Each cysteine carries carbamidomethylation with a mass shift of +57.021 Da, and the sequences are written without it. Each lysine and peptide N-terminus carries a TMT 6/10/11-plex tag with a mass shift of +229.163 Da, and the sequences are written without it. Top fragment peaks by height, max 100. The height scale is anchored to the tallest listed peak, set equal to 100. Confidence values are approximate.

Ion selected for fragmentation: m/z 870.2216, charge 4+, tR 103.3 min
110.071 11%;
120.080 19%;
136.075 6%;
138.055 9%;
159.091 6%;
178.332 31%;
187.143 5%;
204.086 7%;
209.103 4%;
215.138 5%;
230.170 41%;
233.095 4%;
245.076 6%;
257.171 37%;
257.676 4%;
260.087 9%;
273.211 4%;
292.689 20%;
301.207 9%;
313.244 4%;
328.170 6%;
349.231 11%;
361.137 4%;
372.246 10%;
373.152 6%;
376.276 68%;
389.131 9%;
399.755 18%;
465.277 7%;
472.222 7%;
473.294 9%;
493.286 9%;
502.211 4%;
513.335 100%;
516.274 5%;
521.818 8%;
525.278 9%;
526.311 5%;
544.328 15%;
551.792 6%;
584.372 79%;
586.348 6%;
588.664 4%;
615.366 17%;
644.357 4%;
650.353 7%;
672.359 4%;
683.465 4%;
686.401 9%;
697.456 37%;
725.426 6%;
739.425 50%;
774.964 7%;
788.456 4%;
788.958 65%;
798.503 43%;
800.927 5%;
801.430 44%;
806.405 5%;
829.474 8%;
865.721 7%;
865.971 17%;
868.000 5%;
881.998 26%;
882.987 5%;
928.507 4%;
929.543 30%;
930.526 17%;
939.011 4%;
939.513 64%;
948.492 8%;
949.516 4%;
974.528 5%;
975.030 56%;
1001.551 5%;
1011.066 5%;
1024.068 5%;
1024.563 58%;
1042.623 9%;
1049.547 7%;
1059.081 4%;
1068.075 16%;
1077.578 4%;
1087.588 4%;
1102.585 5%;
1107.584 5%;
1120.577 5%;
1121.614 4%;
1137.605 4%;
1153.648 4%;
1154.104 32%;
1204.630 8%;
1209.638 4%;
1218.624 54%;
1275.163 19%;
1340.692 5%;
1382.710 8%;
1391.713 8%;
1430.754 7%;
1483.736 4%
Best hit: AATAAADFTAKVWDAVSGDELMTLAHK
Confidence: 0.99
PTMs: only the fixed ones | Calculated monoisotopic mass: 3476.8582 Da | Backbone bonds with an ion: 25 of 26 | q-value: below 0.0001 | Source protein: Serine-threonine kinase receptor-associated protein (STRAP, Q9Y3F4) | Protein's organism: Homo sapiens
Annotated peaks: 513.335 y2 | 584.372 y3 | 376.276 y1 | 788.958 b12^2 | 939.513 b14^2 | 1024.563 b16^2 | 975.030 b15^2 | 1218.624 b20^2 | 739.425 b11^2 | 801.430 b7 | 798.503 y5 | 230.170 whole tag | 257.171 y2^2 | 697.456 y4 | 1154.104 b19^2 | 929.543 y6 | 881.998 b13^2 | 292.689 y3^2 | 1275.163 b21^2 | 120.080 immonium F | 399.755 y5^2 | 865.971 p-17^4 | 615.366 b5 | 1068.075 b17^2 | 544.328 b4 | 110.071 immonium H | 349.231 y4^2 | 372.246 b2 | 389.131 int(SGDE) | 260.087 int(SGD) | 1042.623 y7 | 686.401 b6 | 473.294 b3 | 301.207 b1 | 521.818 y7^2 | 1382.710 b23-17^2 | 948.492 b8 | 465.277 y6^2 | 865.721 p-18^4 | 1430.754 y11 | 472.222 int(VWDA) | 1049.547 b9 | 373.152 int(WDA) | 245.076 int(DE) | 159.091 immonium W | 187.143 int(TL-28) | 215.138 int(TL) | 1120.577 b10 | 1340.692 b22^2 | 800.927 y13^2 | 672.359 y10^2 | 1059.081 b17-18^2 | 1087.588 b18-18^2 | 233.095 int(MT) | 273.211 a1 | 209.103 int(AH)

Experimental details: Sample organism: Homo sapiens. Sample details: material: cultured cells. The digest was prepared with trypsin. Fragmentation by HCD; spectra measured on Orbitrap Fusion Lumos.